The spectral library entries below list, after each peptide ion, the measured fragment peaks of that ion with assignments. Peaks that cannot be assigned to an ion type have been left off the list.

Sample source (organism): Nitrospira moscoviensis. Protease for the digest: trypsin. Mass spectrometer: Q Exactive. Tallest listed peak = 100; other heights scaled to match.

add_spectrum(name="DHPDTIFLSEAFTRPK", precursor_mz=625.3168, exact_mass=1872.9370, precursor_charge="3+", peaks=[
    (129.1018, 65, "y1-H2O"),
    (147.1117, 17, "y1"),
    (225.0961, 38, "a2"),
    (253.0916, 100, "b2"),
    (314.1339, 39, "PDT internal"),
    (501.3110, 33, "y4"),
    (548.2084, 19, "b5-H2O"),
    (566.2184, 18, "b5"),
    (648.3793, 67, "y5"),
    (661.2899, 47, "b6-H2O"),
    (679.3011, 53, "b6"),
    (719.4155, 74, "y6"),
    (826.3696, 59, "b7"),
    (848.4548, 38, "y7"),
    (935.4905, 82, "y8"),
    (1048.5818, 23, "y9"),
    (1195.6438, 18, "y10")
])
Assignment confidence: high, 99%

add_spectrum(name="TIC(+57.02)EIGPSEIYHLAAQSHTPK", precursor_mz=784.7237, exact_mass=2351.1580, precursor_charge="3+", peaks=[
    (187.1433, 100, "a2"),
    (215.1380, 21, "b2"),
    (226.1532, 7, "y2-H2O"),
    (244.1643, 33, "y2"),
    (262.0838, 25, "C(+57.02)E-CO internal"),
    (272.0677, 4, "C(+57.02)E-H2O internal"),
    (290.0791, 54, "C(+57.02)E internal"),
    (314.1331, 5, "PSE internal"),
    (345.2111, 13, "y3"),
    (357.1580, 4, "b3-H2O"),
    (371.1564, 6, "GPSE internal"),
    (375.1681, 16, "b3"),
    (403.1624, 14, "IC(+57.02)E internal"),
    (427.2168, 4, "PSEI internal"),
    (460.1816, 3, "C(+57.02)EIG internal"),
    (486.1995, 4, "b4-H2O"),
    (504.2072, 11, "b4"),
    (569.3032, 6, "y5"),
    (768.3940, 8, "y7"),
    (821.4305, 5, "y8-H2O"),
    (830.9225, 4, "y15-H2O^2+"),
    (839.4335, 16, "y8"),
    (840.4297, 17, "y8 13C"),
    (859.4327, 10, "y16-H2O^2+"),
    (868.4379, 28, "y16^2+"),
    (915.9693, 4, "y17-H2O^2+"),
    (924.9827, 9, "y17^2+"),
    (952.5256, 8, "y9"),
    (989.4991, 5, "y18^2+"),
    (1069.5188, 6, "y19^2+"),
    (1071.5587, 5, "y10-H2O"),
    (1089.5751, 13, "y10"),
    (1234.6194, 3, "y11-H2O"),
    (1252.6326, 10, "y11"),
    (1365.7101, 4, "y12")
])
Assignment confidence: high, 99%

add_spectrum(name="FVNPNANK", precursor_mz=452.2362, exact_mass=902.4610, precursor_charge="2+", peaks=[
    (70.0659, 4, "imm. P"),
    (72.0812, 35, "imm. V"),
    (84.0813, 5, "imm. K-NH3"),
    (87.0554, 4, "imm. N"),
    (120.0805, 100, "imm. F"),
    (129.1018, 9, "y1-H2O"),
    (147.1123, 5, "y1"),
    (186.0853, 3, "NA internal"),
    (212.1013, 10, "NP internal"),
    (214.1172, 4, "VN internal"),
    (219.1481, 64, "a2"),
    (247.1421, 12, "b2"),
    (272.1467, 3, "y5^2+"),
    (283.1406, 4, "PNA internal"),
    (332.1919, 6, "y3"),
    (397.1809, 6, "NPNA internal"),
    (446.2349, 6, "y4"),
    (526.2581, 3, "y5-NH3"),
    (543.2852, 16, "y5"),
    (640.2950, 3, "y6-NH3"),
    (657.3281, 10, "y6")
])
Assignment confidence: high, 99%